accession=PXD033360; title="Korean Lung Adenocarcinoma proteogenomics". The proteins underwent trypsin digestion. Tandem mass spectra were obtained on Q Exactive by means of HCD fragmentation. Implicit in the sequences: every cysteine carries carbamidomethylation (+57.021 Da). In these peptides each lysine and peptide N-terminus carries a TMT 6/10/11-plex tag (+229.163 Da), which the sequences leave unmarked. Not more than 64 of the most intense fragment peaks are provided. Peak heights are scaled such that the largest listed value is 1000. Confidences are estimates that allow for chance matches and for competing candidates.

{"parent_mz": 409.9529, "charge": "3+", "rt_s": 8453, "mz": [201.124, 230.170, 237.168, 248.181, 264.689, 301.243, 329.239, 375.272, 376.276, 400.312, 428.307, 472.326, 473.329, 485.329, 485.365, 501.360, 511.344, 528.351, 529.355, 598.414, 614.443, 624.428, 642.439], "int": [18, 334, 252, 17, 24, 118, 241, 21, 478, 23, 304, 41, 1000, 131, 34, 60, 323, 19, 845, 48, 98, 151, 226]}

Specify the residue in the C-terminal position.
K, that is, lysine.

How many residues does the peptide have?
It has 7 residues.

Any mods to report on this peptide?
No, nothing to report.

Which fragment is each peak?
mz,ion
473.329,y2
529.355,b3
376.276,y1
230.170,whole tag
511.344,b3-H2O
428.307,b2
237.168,y2++
329.239,b1
642.439,b4
624.428,b4-H2O
301.243,a1
614.443,a4
501.360,a3
400.312,a2
201.124,int(VT)

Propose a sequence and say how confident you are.
VVTIIPK
Assignment confidence: 0.98

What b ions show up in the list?
b1, b2, b3 and b4.

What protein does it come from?
Armadillo repeat-containing protein 10 (ARMC10, Q8N2F6), residues 336 to 342.

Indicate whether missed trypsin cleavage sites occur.
None were missed.